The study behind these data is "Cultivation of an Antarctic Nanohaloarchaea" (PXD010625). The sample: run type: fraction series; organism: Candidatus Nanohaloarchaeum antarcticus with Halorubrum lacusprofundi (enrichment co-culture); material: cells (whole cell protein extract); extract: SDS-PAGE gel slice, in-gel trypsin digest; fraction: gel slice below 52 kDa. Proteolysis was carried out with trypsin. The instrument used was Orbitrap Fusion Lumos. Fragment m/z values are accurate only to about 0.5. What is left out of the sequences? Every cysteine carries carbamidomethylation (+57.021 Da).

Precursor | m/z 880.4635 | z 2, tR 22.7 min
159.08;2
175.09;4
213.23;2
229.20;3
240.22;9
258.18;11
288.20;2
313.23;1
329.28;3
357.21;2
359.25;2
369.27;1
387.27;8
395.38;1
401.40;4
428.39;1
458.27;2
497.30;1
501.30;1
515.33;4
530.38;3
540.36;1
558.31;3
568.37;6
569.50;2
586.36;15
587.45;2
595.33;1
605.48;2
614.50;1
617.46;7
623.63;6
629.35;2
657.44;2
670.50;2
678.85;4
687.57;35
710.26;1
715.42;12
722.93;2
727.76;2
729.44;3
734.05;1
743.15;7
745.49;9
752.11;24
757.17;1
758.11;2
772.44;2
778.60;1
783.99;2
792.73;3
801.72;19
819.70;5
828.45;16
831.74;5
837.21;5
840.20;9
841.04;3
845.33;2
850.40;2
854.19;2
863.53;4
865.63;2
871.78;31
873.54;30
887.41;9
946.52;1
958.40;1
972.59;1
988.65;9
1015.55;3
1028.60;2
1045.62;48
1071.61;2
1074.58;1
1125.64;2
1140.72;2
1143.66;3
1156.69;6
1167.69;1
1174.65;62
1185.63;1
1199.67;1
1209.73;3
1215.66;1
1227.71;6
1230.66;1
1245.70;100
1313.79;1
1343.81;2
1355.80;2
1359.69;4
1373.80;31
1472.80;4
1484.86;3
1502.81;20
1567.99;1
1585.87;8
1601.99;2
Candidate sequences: {"SAVEKAEGDKQSEIIR": "firm"}
Theoretical neutral mass: 1758.9112 Da | Backbone bonds with an ion: 15 of 15 | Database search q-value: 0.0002
Ion assignments:
175.09 → y1
288.20 → y2
401.40 → y3
530.38 → y4
617.46 → y5
745.49 → y6
873.54 → y7
988.65 → y8
1045.62 → y9
1174.65 → y10
1245.70 → y11
1373.80 → y12
687.57 → y12^2
1502.81 → y13
752.11 → y13^2
1601.99 → y14
801.72 → y14^2
837.21 → y15^2
159.08 → b2
258.18 → b3
387.27 → b4
515.33 → b5
586.36 → b6
715.42 → b7
772.44 → b8
887.41 → b9
1015.55 → b10
1143.66 → b11
1230.66 → b12
1359.69 → b13
1472.80 → b14
1585.87 → b15
1028.60 → y9-NH3
1156.69 → y10-H2O
1227.71 → y11-H2O
1355.80 → y12-H2O
1484.86 → y13-H2O
240.22 → b3-H2O
568.37 → b6-H2O
558.31 → a6
871.78 → precursor-H2O^2
569.50 → b6-H2O iso1
587.45 → b6 iso1